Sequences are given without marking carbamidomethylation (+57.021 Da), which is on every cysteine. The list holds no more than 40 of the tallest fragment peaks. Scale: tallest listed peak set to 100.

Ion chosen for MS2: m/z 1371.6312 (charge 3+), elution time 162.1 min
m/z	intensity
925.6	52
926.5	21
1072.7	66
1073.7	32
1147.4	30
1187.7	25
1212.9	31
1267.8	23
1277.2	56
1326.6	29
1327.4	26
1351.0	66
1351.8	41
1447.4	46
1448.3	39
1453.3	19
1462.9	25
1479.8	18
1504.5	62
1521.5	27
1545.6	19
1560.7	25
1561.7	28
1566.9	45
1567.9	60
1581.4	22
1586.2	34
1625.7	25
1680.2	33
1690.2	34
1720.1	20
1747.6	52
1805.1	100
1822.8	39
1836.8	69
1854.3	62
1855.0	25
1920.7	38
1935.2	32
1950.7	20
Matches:
* CDMVDDEELLELVEMEVRDLLSEYDFPGDDVPVVK, probable
Monoisotopic mass: 4111.8840 Da; Bonds covered: 14 of 34; Protein match: Elongation factor Tu (tuf, P33166); Species: Bacillus subtilis; Measured neutral mass: 4111.872 Da
Matched peaks:
925.6	52	y9
926.5	21	y9 13C
1072.7	66	y10
1073.7	32	y10 13C
1147.4	30	?
1187.7	25	y11
1212.9	31	?
1267.8	23	y22-H2O++
1277.2	56	?
1326.6	29	y23++
1327.4	26	?
1351.0	66	y12
1351.8	41	y12 13C
1447.4	46	y25++
1448.3	39	?
1453.3	19	?
1462.9	25	b12 or y13-NH3
1479.8	18	y13
1504.5	62	?
1521.5	27	b25++
1545.6	19	?
1560.7	25	y27++
1561.7	28	b13
1566.9	45	y14
1567.9	60	?
1581.4	22	?
1586.2	34	?
1625.7	25	?
1680.2	33	y15
1690.2	34	?
1720.1	20	?
1747.6	52	?
1805.1	100	?
1822.8	39	?
1836.8	69	b31++
1854.3	62	y32++
1855.0	25	?
1920.7	38	?
1935.2	32	?
1950.7	20	b16

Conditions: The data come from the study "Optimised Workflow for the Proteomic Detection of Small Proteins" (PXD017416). The origin of the sample is Bacillus subtilis subsp. subtilis str. 168. It compares small protein enrichment on small-pore solid phase material, alternative proteases to trypsin (Lys-C, Arg-C, chymotrypsin) and a proteogenomic search database, and applies the protocol to cells grown under 14 conditions. Conditions of this sample: strain: 168 trp+; material: cells; extract: Lys-C digest; method: LTQ Orbitrap Elite, CID. Protease used: trypsin. Fragmented by CID. The fragment scans are low resolution (about ±0.5 m/z).